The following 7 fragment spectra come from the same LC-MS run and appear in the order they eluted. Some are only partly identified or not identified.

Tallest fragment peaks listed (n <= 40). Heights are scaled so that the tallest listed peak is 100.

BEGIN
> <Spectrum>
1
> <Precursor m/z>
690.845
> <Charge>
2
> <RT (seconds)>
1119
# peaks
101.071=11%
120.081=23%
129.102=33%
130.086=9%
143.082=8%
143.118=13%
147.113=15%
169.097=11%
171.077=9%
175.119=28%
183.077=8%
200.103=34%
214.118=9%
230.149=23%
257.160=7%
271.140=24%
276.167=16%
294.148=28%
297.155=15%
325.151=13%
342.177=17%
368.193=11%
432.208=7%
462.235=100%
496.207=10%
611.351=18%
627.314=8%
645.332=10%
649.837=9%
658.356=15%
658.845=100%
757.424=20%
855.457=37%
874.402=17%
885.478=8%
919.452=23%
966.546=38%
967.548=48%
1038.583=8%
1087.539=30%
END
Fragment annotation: nothing assigned
Ranked matches: no peptide assigned

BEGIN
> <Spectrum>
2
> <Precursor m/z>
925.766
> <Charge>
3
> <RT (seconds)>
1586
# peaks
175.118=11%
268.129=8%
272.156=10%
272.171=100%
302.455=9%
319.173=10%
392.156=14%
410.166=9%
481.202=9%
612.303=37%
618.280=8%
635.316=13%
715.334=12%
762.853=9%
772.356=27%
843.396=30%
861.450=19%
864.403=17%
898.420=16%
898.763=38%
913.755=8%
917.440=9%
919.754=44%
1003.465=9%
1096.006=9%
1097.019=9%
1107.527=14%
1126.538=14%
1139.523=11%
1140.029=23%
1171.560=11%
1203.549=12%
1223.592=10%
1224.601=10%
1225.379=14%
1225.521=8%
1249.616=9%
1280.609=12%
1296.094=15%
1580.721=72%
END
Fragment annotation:
- y1 +R, 175.118
- y3 +SG, 319.173
- y6 +P(ox)GE, 618.280
- y7 +P, 715.334
- y8 +G, 772.356
- y9 +A, 843.396
- y12 +P(ox)GL, 1126.538
- y13 +P, 1223.592
- y13²⁺, 612.303
- y14 +G, 1280.609
- y16²⁺ +PM(ox), 762.853
- y23²⁺, 1096.006
- y24²⁺ +S, 1139.523
- y26²⁺ +GA, 1203.549
- y24-CH4SO²⁺, 1107.527
- y26-CH4SO²⁺, 1171.560
- b5-NH3, 410.166
- b6-NH3, 481.202
- p-H2O³⁺, 919.754
- internal GPP(ox), 268.129
- y24²⁺+i, 1140.029
- y13+i, 1224.601
Ranked matches:
* QGPSGASGERGPP(ox)GPM(ox)GPP(ox)GLAGPP(ox)GESGR, probability 20%
* QGPSGASGERGPP(ox)GP(ox)MGPP(ox)GLAGPP(ox)GESGR, probability 15%
Localization is not certain.

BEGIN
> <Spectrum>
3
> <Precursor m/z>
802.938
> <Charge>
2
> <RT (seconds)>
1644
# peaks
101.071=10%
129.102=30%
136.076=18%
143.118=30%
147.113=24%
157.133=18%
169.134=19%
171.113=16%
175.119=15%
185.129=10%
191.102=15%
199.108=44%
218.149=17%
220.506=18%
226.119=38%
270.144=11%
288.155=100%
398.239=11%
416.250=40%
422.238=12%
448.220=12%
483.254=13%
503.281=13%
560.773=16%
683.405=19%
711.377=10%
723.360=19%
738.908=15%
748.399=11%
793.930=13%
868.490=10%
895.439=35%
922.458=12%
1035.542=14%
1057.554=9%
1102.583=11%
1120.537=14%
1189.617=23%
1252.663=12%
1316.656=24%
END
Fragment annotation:
- y1 +K, 147.113
- y2 +A, 218.149
- y4 +PT, 416.250
- y5 +S, 503.281
- y9, 922.458
- y10 +L, 1035.542
- b2 +AI, 185.129
- b6, 683.405
- b8 +GQ, 868.490
- b10 +YA, 1102.583
- b11 +S, 1189.617
- y1-H2O, 129.102
- y4-H2O, 398.239
- a2, 157.133
- p-H2O²⁺, 793.930
- internal PTA, 270.144
- immonium Q, 101.071
- immonium Y, 136.076
Ranked matches:
* AINEK(me)LGQYASPTAK, probability 75%
* AINE(me)KLGQYASPTAK, probability 15%
Localization is not certain.

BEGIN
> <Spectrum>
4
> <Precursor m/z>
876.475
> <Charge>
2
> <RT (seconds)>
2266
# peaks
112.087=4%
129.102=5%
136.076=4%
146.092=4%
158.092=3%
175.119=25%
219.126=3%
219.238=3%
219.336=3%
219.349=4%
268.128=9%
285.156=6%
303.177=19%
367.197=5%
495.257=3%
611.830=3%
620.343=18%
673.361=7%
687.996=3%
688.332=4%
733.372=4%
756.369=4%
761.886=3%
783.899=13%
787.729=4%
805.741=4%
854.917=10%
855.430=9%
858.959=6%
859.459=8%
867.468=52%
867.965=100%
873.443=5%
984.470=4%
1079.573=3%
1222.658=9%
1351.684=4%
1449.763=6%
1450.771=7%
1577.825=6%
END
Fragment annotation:
- y1 +R, 175.119
- y3 +GA, 303.177
- y6 +LQE, 673.361
- y8 +AE, 873.443
- y11²⁺ +PLR, 620.343
- b2 +QK(fo), 285.156
- b9, 1079.573
- b12 +LQE, 1449.763
- b14 +GA, 1577.825
- y1-NH3, 158.092
- y8-H2O, 855.430
- y11-NH3, 1222.658
- y11-NH3²⁺, 611.830
- y12-NH3, 1351.684
- y13-NH3, 1450.771
- b2-NH3, 268.128
- b3-NH3, 367.197
- b4-H2O, 495.257
- p-H2O²⁺, 867.468
- p-NH3²⁺, 867.965
- immonium R-NH3, 112.087
Ranked matches:
* QK(fo)VEPLRAELQEGAR, probability 35%

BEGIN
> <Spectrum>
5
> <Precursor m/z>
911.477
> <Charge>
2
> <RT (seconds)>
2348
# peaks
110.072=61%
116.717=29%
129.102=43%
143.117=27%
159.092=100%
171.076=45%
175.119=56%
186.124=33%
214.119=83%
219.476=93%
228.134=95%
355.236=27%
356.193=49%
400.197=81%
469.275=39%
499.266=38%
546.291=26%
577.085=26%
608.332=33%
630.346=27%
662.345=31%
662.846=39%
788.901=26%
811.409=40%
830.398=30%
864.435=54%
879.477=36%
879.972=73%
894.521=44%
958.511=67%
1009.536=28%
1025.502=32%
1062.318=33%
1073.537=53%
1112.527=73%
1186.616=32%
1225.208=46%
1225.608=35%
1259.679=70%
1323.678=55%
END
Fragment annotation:
- y9, 958.511
- y10 +D, 1073.537
- y11 +L, 1186.616
- y12 +H, 1323.678
- y12²⁺, 662.345
- b2 +NV, 214.119
- b3 +W, 400.197
- b4 +V, 499.266
- b7 +HLD, 864.435
- y1-H2O, 129.102
- a2, 186.124
- immonium H, 110.072
- immonium W, 159.092
- y12²⁺+i, 662.846
Ranked matches:
* NVWVHLDGP(ox)GVTRPMK, probability 30%
* NVWVHLDGPGVTRPM(ox)K, probability 5%
Localization is not certain.

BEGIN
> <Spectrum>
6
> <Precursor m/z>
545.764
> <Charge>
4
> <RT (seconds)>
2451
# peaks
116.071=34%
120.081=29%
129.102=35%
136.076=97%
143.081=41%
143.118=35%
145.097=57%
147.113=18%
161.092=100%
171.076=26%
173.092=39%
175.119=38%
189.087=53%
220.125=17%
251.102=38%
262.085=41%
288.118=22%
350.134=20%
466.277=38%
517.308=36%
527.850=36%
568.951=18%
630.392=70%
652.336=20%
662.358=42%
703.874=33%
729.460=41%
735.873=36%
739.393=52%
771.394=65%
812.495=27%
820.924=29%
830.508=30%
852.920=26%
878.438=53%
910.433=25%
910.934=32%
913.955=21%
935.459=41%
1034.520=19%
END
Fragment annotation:
- y1 +R, 175.119
- y3 +KY, 466.277
- y5 +AD, 652.336
- y7 +PE, 878.438
- y8 +G, 935.459
- y9 +V, 1034.520
- y11²⁺ +FK(me), 662.358
- y12²⁺ +M(ox), 735.873
- y13²⁺ +A, 771.394
- y14²⁺ +Y, 852.920
- y14³⁺, 568.951
- y15²⁺ +D, 910.433
- b2 +TS, 189.087
- y12-CH4SO²⁺, 703.874
- y13-CH4SO²⁺, 739.393
- y14-CH4SO²⁺, 820.924
- b2-H2O, 171.076
- a2, 161.092
- internal TA-CO, 145.097
- internal TA, 173.092
- internal TAD, 288.118
- internal ADY, 350.134
- immonium F, 120.081
- immonium Y, 136.076
- y15²⁺+i, 910.934
Ranked matches:
* TSTADYAM(ox)FK(me)VGPEADKYR, probability 85%
Formula: C96H146N24O32S
Bond coverage: 12 of 18
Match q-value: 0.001
Species: Homo sapiens

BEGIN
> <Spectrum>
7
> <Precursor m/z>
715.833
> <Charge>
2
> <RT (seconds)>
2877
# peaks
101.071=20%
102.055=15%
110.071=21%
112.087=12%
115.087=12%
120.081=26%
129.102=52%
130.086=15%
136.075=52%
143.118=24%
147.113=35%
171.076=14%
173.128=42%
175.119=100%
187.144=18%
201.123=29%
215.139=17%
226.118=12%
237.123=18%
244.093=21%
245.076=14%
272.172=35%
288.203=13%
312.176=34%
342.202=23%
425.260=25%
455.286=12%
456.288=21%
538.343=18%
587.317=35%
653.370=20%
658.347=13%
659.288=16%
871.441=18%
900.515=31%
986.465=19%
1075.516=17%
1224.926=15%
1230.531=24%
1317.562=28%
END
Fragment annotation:
- y1 +R, 175.119
- y2 +H, 312.176
- y3 +I, 425.260
- y4 +I, 538.343
- y5 +D, 653.370
- y6 +W(diox), 871.441
- y7 +D, 986.465
- y9 +DE, 1230.531
- y10 +S, 1317.562
- y10²⁺, 659.288
- b2 +IS, 201.123
- a2, 173.128
- internal DE, 245.076
- internal DII, 342.202
- immonium E, 102.055
- immonium H, 110.071
- immonium R-NH3, 112.087
Ranked matches:
* ISDEDW(diox)DIIHR, probability 90%
Formula: C61H91N17O23
Bond coverage: 9 of 10
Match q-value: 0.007
Species: Homo sapiens

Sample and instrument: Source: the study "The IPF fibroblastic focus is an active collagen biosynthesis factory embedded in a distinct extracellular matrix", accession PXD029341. This one is from Homo sapiens. The sample: material: lung tissue, laser capture microdissected; clinical group: non-fibrotic control. Proteins were proteolysed with trypsin. Fragmentation: HCD; instrument: Q Exactive HF.